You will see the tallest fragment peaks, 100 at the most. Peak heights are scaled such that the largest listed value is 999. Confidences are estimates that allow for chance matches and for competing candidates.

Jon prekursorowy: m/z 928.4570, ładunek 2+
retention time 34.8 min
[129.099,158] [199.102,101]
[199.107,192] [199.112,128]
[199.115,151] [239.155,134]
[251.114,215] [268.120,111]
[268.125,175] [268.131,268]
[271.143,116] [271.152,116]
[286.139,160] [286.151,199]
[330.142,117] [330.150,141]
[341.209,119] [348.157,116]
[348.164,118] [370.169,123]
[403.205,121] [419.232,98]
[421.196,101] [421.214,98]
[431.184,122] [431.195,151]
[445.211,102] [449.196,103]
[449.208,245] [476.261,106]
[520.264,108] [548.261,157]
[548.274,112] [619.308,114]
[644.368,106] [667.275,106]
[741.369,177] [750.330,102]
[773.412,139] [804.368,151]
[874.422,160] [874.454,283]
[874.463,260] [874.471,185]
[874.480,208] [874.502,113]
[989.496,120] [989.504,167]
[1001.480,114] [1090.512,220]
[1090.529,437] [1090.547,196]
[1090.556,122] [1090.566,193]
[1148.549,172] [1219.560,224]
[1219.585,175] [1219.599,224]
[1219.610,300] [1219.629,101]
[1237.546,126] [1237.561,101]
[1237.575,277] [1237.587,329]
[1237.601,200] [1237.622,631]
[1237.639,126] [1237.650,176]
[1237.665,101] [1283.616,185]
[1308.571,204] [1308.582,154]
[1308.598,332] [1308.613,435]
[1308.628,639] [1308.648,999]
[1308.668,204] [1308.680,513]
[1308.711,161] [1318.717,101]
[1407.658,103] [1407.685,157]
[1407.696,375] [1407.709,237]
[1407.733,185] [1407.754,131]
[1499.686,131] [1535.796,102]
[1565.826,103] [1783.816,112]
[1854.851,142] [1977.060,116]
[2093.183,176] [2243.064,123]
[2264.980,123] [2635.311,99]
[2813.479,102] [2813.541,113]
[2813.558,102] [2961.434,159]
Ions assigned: b2+ 199.11 | b3-H2O+ 268.13 | b3+ 286.14 | internal PSY-H2O 330.14 | internal PSY 348.16 | internal VAFT 419.23 | a4+ 421.21 | b4-H2O+ 431.20 | b4+ 449.21 | b5+ 548.27 | b6+ 619.31 | y6+ 644.37 | b13++ 741.37 | y7+ 773.41 | y8+ 874.46 | y9+ 989.50 | y10+ 1090.53 | y11-H2O+ 1219.60 | y11+ 1237.60 | y12+ 1308.65 | y13+ 1407.71
Putative peptide: TPSYVAFTDTERLIGDA - high
Mods: none; Elemental formula: C82H126N20O29; Theoretical neutral mass: 1854.9000 Da; Mass error: -0.3 ppm; Backbone bonds with an ion: 11 of 16

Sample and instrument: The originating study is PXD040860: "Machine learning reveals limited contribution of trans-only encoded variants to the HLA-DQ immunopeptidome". Species sampled: Homo sapiens. Sample conditions: run type: fraction series; strain: IHW09052; material: HLA-homozygous B lymphoblastoid cells; medium: RPMI with 15% fetal bovine serum and sodium pyruvate; extract: HLA-DQ-bound peptides (SPVL3 antibody affinity eluate); fraction: RP-HPLC fraction 25. The peptides were not produced by a protease digestion step. Note that the instrument was TripleTOF 5600.